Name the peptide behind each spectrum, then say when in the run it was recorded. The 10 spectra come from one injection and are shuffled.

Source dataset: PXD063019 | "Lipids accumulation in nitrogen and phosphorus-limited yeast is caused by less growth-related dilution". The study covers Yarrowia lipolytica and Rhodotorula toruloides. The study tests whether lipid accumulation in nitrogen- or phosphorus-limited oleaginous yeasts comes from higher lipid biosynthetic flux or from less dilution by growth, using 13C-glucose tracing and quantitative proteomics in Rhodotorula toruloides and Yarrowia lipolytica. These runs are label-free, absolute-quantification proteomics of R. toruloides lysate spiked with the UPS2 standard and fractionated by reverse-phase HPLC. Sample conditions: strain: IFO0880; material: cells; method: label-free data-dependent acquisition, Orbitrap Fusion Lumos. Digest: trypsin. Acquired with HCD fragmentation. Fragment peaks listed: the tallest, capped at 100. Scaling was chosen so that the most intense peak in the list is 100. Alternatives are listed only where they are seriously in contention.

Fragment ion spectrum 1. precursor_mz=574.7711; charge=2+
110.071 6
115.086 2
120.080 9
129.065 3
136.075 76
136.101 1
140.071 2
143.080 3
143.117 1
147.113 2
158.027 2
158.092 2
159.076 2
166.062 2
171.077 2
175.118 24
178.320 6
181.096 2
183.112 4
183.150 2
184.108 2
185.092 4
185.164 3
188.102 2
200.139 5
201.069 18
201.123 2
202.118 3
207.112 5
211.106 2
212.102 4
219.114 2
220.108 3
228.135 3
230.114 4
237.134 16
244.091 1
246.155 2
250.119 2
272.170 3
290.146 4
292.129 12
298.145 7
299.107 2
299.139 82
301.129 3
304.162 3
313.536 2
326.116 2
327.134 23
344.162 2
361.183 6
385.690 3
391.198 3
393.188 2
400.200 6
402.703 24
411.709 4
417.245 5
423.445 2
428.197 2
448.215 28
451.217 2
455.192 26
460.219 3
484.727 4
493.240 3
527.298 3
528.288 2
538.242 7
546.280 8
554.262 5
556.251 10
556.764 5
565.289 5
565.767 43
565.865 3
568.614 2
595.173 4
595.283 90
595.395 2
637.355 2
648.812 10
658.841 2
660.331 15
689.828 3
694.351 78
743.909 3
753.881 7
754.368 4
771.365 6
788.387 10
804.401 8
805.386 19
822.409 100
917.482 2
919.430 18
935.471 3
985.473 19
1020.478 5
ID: YYQVFSADR
Posterior probability: 99%
Other candidates: none close
Peaks accounted for: 175.118 -> y1 | 290.146 -> y2 | 361.183 -> y3 | 448.215 -> y4 | 595.283 -> y5 | 298.145 -> y5²⁺ | 694.351 -> y6 | 822.409 -> y7 | 411.709 -> y7²⁺ | 985.473 -> y8 | 493.240 -> y8²⁺ | 327.134 -> b2 | 455.192 -> b3 | 554.262 -> b4 | 158.092 -> y1-NH3 | 804.401 -> y7-H2O | 805.386 -> y7-NH3 | 402.703 -> y7-H2O²⁺ | 484.727 -> y8-NH3²⁺ | 299.139 -> a2 | 565.767 -> precursor-H2O²⁺ | 159.076 -> int. SA | 200.139 -> int. QV-CO | 228.135 -> int. QV | 292.129 -> int. YQ | 391.198 -> int. YQV | 120.080 -> imm(F) | 136.075 -> imm(Y)
Retention time: 44.8 min

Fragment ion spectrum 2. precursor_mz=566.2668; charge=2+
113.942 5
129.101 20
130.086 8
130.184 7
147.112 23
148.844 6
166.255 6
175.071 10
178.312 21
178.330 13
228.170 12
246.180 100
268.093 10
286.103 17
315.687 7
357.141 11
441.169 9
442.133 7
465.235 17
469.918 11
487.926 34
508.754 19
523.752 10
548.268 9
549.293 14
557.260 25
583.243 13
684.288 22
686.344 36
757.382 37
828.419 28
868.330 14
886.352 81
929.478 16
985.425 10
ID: DSTAAHTSDVK
Posterior probability: 99%
Other candidates: none close
Peaks accounted for: 147.112 -> y1 | 246.180 -> y2 | 549.293 -> y5 | 686.344 -> y6 | 757.382 -> y7 | 828.419 -> y8 | 929.478 -> y9 | 465.235 -> y9²⁺ | 508.754 -> y10²⁺ | 583.243 -> b6 | 684.288 -> b7 | 886.352 -> b9 | 985.425 -> b10 | 129.101 -> y1-H2O | 130.086 -> y1-NH3 | 228.170 -> y2-H2O | 286.103 -> b3-H2O | 357.141 -> b4-H2O | 868.330 -> b9-H2O | 175.071 -> a2 | 557.260 -> precursor-H2O²⁺ | 441.169 -> int. HTSD
Retention time: 15.6 min

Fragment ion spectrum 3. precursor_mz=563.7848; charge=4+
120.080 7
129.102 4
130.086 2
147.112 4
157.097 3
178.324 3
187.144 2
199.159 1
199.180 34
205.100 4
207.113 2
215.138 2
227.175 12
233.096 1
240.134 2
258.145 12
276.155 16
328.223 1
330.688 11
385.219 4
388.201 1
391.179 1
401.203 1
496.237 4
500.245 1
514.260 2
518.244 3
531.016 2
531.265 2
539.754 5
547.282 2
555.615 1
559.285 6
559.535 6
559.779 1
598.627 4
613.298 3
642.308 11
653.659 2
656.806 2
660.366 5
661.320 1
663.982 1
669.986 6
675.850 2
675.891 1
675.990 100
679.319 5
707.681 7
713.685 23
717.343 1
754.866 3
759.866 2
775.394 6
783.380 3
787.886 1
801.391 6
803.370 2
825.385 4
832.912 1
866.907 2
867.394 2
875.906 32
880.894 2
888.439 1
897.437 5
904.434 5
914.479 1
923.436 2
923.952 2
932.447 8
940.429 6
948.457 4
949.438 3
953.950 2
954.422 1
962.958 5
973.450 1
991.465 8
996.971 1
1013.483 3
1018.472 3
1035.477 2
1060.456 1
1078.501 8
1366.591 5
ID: ILTMERPVSFSSEDIRDEK
Posterior probability: 99%
Other candidates: none close
Peaks accounted for: 147.112 -> y1 | 276.155 -> y2 | 391.179 -> y3 | 547.282 -> y4 | 660.366 -> y5 | 330.688 -> y5²⁺ | 775.394 -> y6 | 388.201 -> y6²⁺ | 904.434 -> y7 | 991.465 -> y8 | 496.237 -> y8²⁺ | 1078.501 -> y9 | 539.754 -> y9²⁺ | 656.806 -> y11²⁺ | 754.866 -> y13²⁺ | 832.912 -> y14²⁺ | 555.615 -> y14³⁺ | 897.437 -> y15²⁺ | 598.627 -> y15³⁺ | 962.958 -> y16²⁺ | 642.308 -> y16³⁺ | 1013.483 -> y17²⁺ | 675.990 -> y17³⁺ | 713.685 -> y18³⁺ | 227.175 -> b2 | 328.223 -> b3 | 129.102 -> y1-H2O | 130.086 -> y1-NH3 | 258.145 -> y2-H2O | 973.450 -> y8-H2O | 888.439 -> y15-H2O²⁺ | 953.950 -> y16-H2O²⁺ | 787.886 -> b14-H2O²⁺ | 199.180 -> a2 | 559.285 -> precursor-H2O⁴⁺ | 559.535 -> precursor-NH3⁴⁺ | 187.144 -> int. LT-CO | 205.100 -> int. TM-CO | 215.138 -> int. LT | 233.096 -> int. TM | 385.219 -> int. DIR | 500.245 -> int. DIRD | 514.260 -> int. EDIR | 120.080 -> imm(F)
Retention time: 53.2 min

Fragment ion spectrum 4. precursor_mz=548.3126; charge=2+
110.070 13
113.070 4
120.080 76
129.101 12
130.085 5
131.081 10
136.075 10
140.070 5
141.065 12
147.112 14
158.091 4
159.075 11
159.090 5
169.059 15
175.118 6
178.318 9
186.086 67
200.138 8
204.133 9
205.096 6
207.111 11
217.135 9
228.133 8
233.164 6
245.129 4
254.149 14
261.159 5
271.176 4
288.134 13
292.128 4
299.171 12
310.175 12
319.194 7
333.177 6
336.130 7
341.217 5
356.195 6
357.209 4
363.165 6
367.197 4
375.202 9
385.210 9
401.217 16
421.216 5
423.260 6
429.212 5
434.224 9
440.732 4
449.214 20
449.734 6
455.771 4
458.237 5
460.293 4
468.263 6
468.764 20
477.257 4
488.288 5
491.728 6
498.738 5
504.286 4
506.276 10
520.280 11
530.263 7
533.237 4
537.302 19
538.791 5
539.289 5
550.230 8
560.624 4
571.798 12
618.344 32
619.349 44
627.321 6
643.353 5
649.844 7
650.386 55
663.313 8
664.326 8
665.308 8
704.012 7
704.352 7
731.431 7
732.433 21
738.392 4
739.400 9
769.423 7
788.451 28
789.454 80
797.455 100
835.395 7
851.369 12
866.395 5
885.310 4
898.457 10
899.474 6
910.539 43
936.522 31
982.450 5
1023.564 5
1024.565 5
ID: ANIFINLYK
Posterior probability: 99%
Other candidates: none close
Peaks accounted for: 147.112 -> y1 | 310.175 -> y2 | 423.260 -> y3 | 537.302 -> y4 | 650.386 -> y5 | 797.455 -> y6 | 910.539 -> y7 | 455.771 -> y7²⁺ | 186.086 -> b2 | 299.171 -> b3 | 129.101 -> y1-H2O | 130.085 -> y1-NH3 | 520.280 -> y4-NH3 | 504.286 -> y8-NH3²⁺ | 169.059 -> b2-NH3 | 429.212 -> b4-NH3 | 769.423 -> b7-NH3 | 158.091 -> a2 | 271.176 -> a3 | 341.217 -> int. INL | 375.202 -> int. NIF | 488.288 -> int. NIFI | 120.080 -> imm(F) | 136.075 -> imm(Y)
Retention time: 70.3 min

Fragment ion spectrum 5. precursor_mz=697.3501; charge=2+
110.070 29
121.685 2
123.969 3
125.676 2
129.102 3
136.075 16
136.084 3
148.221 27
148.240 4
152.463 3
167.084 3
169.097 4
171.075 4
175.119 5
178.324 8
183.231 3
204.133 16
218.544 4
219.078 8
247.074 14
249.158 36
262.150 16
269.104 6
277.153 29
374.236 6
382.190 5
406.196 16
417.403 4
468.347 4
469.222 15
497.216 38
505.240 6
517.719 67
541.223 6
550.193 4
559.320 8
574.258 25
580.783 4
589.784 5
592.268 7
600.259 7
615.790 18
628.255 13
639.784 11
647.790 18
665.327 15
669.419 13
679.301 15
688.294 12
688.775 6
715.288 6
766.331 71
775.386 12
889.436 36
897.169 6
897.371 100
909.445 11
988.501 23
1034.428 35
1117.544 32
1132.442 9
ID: LYEVNSQ[Deamidated]GQAVGK
Posterior probability: 85%
Other candidates: LYEVN[Deamidated]SQGQAVGK - 10%
Peaks accounted for, assuming the first: 204.133 -> y2 | 374.236 -> y4 | 559.320 -> y6 | 775.386 -> y8 | 889.436 -> y9 | 988.501 -> y10 | 1117.544 -> y11 | 277.153 -> b2 | 406.196 -> b3 | 129.102 -> y1-H2O | 249.158 -> a2 | 136.075 -> imm(Y)
Retention time: 33.2 min

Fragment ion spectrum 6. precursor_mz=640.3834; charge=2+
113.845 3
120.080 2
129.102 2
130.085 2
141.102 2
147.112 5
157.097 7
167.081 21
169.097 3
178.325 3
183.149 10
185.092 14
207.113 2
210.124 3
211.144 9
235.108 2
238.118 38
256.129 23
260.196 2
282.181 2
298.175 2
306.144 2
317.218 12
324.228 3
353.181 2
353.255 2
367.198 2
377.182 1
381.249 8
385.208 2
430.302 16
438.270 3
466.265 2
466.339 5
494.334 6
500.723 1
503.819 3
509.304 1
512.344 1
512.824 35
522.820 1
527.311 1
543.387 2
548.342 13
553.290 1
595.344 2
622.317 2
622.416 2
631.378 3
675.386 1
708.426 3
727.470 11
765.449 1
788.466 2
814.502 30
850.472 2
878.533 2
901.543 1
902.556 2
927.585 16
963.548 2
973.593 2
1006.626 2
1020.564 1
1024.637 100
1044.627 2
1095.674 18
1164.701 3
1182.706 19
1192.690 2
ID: PSAPLSSPIIGLK
Posterior probability: 99%
Other candidates: none close
Peaks accounted for: 147.112 -> y1 | 260.196 -> y2 | 317.218 -> y3 | 430.302 -> y4 | 543.387 -> y5 | 727.470 -> y7 | 814.502 -> y8 | 927.585 -> y9 | 1024.637 -> y10 | 512.824 -> y10²⁺ | 1095.674 -> y11 | 548.342 -> y11²⁺ | 1182.706 -> y12 | 185.092 -> b2 | 256.129 -> b3 | 353.181 -> b4 | 466.265 -> b5 | 850.472 -> b9 | 963.548 -> b10 | 1020.564 -> b11 | 129.102 -> y1-H2O | 130.085 -> y1-NH3 | 1006.626 -> y10-H2O | 503.819 -> y10-H2O²⁺ | 1164.701 -> y12-H2O | 167.081 -> b2-H2O | 238.118 -> b3-H2O | 622.317 -> b7-H2O | 157.097 -> a2 | 438.270 -> a5 | 631.378 -> precursor-H2O²⁺ | 141.102 -> int. AP-CO | 169.097 -> int. AP | 183.149 -> int. PL-CO | 211.144 -> int. PL | 282.181 -> int. APL | 298.175 -> int. PLS | 324.228 -> int. PII | 381.249 -> int. PIIG | 385.208 -> int. PLSS | 494.334 -> int. PIIGL | 595.344 -> int. PLSSPI
Retention time: 74.9 min

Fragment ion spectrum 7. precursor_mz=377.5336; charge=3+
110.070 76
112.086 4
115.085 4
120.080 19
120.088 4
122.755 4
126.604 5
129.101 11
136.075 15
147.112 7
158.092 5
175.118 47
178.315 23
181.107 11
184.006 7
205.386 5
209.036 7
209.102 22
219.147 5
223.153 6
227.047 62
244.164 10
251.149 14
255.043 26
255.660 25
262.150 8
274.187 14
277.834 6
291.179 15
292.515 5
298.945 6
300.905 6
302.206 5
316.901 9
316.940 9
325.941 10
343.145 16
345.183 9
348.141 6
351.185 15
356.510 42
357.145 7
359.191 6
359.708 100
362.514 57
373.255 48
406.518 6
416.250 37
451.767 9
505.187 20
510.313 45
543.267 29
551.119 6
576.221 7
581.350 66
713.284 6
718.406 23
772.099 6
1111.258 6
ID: C[Nethylmaleimide]AIHAHVVR
Posterior probability: 99%
Other candidates: none close
Peaks accounted for: 175.118 -> y1 | 274.187 -> y2 | 373.255 -> y3 | 510.313 -> y4 | 255.660 -> y4²⁺ | 581.350 -> y5 | 291.179 -> y5²⁺ | 718.406 -> y6 | 359.708 -> y6²⁺ | 416.250 -> y7²⁺ | 277.834 -> y7³⁺ | 451.767 -> y8²⁺ | 158.092 -> y1-NH3 | 181.107 -> int. HA-CO | 209.102 -> int. HA | 223.153 -> int. IH-CO | 251.149 -> int. IH | 110.070 -> imm(H) | 112.086 -> imm(R-NH3)
Retention time: 33.6 min

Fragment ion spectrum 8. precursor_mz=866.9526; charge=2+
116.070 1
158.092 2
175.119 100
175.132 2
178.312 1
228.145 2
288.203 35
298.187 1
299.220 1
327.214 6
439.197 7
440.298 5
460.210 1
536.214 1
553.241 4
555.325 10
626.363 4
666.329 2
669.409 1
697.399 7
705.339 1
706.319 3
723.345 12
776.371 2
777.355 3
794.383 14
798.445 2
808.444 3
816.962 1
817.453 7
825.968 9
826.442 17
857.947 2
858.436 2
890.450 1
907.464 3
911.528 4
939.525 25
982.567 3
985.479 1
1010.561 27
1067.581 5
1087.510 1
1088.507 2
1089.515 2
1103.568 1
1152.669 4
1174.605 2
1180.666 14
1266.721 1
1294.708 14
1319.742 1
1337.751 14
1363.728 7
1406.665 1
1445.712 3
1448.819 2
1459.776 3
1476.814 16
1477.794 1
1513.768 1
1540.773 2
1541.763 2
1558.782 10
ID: RAVLDAAEIAGLNC[Trioxidation]LR
Posterior probability: 90%
Other candidates: none close
Peaks accounted for: 175.119 -> y1 | 288.203 -> y2 | 439.197 -> y3 | 553.241 -> y4 | 666.329 -> y5 | 723.345 -> y6 | 794.383 -> y7 | 907.464 -> y8 | 228.145 -> b2 | 327.214 -> b3 | 440.298 -> b4 | 555.325 -> b5 | 626.363 -> b6 | 697.399 -> b7 | 826.442 -> b8 | 939.525 -> b9 | 1010.561 -> b10 | 1067.581 -> b11 | 1180.666 -> b12 | 1294.708 -> b13 | 1445.712 -> b14 | 1558.782 -> b15 | 158.092 -> y1-NH3 | 536.214 -> y4-NH3 | 706.319 -> y6-NH3 | 777.355 -> y7-NH3 | 1540.773 -> b15-H2O | 1541.763 -> b15-NH3 | 299.220 -> a3 | 798.445 -> a8 | 911.528 -> a9 | 982.567 -> a10 | 1152.669 -> a12 | 1266.721 -> a13 | 857.947 -> precursor-H2O²⁺ | 858.436 -> precursor-NH3²⁺
Retention time: 72.1 min

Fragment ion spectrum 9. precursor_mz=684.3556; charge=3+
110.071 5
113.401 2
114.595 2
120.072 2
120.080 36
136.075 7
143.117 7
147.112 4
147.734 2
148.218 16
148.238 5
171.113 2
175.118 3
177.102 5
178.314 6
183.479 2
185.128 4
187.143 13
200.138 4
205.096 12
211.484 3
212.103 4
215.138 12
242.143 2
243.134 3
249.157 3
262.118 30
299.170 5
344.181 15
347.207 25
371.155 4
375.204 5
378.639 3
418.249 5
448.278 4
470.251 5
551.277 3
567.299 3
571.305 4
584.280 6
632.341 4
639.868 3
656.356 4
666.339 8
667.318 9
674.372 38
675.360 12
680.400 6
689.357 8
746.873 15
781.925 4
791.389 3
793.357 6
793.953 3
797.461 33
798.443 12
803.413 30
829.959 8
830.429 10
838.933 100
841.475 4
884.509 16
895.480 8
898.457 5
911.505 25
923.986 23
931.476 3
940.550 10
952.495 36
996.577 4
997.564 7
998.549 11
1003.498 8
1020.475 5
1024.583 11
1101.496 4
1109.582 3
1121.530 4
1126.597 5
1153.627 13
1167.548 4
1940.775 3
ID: FGGIAIDNHQNPLPESTLK
Posterior probability: 99%
Other candidates: none close
Peaks accounted for: 147.112 -> y1 | 448.278 -> y4 | 674.372 -> y6 | 884.509 -> y8 | 998.549 -> y9 | 1126.597 -> y10 | 632.341 -> y11²⁺ | 746.873 -> y13²⁺ | 803.413 -> y14²⁺ | 838.933 -> y15²⁺ | 895.480 -> y16²⁺ | 923.986 -> y17²⁺ | 952.495 -> y18²⁺ | 205.096 -> b2 | 262.118 -> b3 | 375.204 -> b4 | 1167.548 -> b11 | 584.280 -> b11²⁺ | 689.357 -> b13²⁺ | 656.356 -> y6-H2O | 1109.582 -> y10-NH3 | 830.429 -> y15-NH3²⁺ | 177.102 -> a2 | 347.207 -> a4 | 143.117 -> int. GI-CO | 171.113 -> int. GI | 185.128 -> int. IA | 187.143 -> int. TL-CO | 212.103 -> int. NP | 215.138 -> int. TL | 299.170 -> int. GGIA | 110.071 -> imm(H) | 120.080 -> imm(F)
Retention time: 59.9 min

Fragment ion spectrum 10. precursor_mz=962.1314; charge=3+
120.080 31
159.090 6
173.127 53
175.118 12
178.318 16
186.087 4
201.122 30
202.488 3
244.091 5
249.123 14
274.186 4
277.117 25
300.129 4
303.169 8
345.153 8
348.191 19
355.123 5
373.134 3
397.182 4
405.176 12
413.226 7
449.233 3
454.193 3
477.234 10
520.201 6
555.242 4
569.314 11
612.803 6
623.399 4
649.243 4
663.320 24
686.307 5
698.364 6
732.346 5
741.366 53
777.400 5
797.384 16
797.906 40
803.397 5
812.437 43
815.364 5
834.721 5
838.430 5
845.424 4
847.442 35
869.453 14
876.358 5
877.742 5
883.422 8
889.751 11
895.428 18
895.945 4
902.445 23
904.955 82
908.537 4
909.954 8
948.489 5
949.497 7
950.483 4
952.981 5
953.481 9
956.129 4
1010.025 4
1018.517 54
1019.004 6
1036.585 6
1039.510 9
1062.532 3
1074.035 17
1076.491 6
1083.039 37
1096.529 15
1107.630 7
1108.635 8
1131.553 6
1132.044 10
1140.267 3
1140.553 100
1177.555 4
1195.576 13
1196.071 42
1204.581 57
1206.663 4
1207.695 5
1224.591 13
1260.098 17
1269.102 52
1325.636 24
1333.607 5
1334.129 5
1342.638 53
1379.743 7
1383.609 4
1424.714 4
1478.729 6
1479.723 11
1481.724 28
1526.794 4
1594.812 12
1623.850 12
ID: SIFEQDENIDVIGVTQGHGFEGVTHR
Posterior probability: 99%
Other candidates: none close
Peaks accounted for: 175.118 -> y1 | 413.226 -> y3 | 569.314 -> y5 | 698.364 -> y6 | 845.424 -> y7 | 902.445 -> y8 | 1039.510 -> y9 | 1096.529 -> y10 | 1224.591 -> y11 | 612.803 -> y11²⁺ | 1325.636 -> y12 | 663.320 -> y12²⁺ | 1424.714 -> y13 | 1481.724 -> y14 | 741.366 -> y14²⁺ | 1594.812 -> y15 | 797.906 -> y15²⁺ | 847.442 -> y16²⁺ | 904.955 -> y17²⁺ | 1018.517 -> y19²⁺ | 1083.039 -> y20²⁺ | 1140.553 -> y21²⁺ | 1204.581 -> y22²⁺ | 1269.102 -> y23²⁺ | 1342.638 -> y24²⁺ | 895.428 -> y24³⁺ | 201.122 -> b2 | 348.191 -> b3 | 477.234 -> b4 | 1076.491 -> b9 | 838.430 -> y16-H2O²⁺ | 895.945 -> y17-H2O²⁺ | 952.981 -> y18-NH3²⁺ | 1074.035 -> y20-H2O²⁺ | 1131.553 -> y21-H2O²⁺ | 1132.044 -> y21-NH3²⁺ | 1195.576 -> y22-H2O²⁺ | 1196.071 -> y22-NH3²⁺ | 1260.098 -> y23-H2O²⁺ | 1334.129 -> y24-NH3²⁺ | 173.127 -> a2 | 956.129 -> precursor-H2O³⁺ | 186.087 -> int. QG | 244.091 -> int. QD | 249.123 -> int. FE-CO | 277.117 -> int. FE | 355.123 -> int. EQD-H2O | 373.134 -> int. EQD | 405.176 -> int. FEQ | 520.201 -> int. FEQD | 120.080 -> imm(F) | 953.481 -> y18-NH3²⁺ iso1
Retention time: 70.7 min